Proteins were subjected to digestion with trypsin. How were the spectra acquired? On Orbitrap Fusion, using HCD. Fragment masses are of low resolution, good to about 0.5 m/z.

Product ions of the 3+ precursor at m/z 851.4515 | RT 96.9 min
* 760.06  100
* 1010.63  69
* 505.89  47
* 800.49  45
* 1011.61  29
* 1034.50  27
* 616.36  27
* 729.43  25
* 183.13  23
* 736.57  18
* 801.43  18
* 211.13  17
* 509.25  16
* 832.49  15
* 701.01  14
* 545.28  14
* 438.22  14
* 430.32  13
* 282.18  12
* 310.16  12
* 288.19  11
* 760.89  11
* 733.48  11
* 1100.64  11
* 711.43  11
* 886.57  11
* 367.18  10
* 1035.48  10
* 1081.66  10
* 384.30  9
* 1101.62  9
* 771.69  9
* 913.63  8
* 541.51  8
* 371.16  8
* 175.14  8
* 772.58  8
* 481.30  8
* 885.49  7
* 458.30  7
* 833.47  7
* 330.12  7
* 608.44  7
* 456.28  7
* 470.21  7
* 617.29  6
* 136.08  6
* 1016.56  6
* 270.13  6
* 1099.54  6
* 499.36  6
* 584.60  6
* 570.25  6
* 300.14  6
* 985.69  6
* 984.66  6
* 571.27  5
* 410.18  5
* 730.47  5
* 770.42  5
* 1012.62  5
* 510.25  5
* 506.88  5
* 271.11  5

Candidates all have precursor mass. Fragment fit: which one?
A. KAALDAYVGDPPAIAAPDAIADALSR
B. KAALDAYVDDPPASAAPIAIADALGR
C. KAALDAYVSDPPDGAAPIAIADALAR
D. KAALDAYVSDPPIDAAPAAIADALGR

It's C: KAALDAYVSDPPDGAAPIAIADALAR.

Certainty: confident, 99%
Annotation: y1 at 175.14, y4 at 430.32, y5 at 545.28, y6 at 616.36, y7 at 729.43, y8 at 800.49, y9 at 913.63, y10 at 1010.63, y10^2 at 505.89, y11 at 1081.66, y11^2 at 541.51, y16^2 at 760.06, b4 at 384.30, b5 at 499.36, b6 at 570.25, b7 at 733.48, b8 at 832.49, b10 at 1034.50, b14^2 at 701.01, b15^2 at 736.57, b2-NH3 at 183.13, b5-H2O at 481.30, b10-H2O at 1016.56, b7^2 or b4-NH3 at 367.18, y15^2 or y7-H2O at 711.43, Y immonium at 136.08, y6 13C at 617.29, y7 13C at 730.47, y8 13C at 801.43, b8 13C at 833.47, y10 13C at 1011.61, b10 13C at 1035.48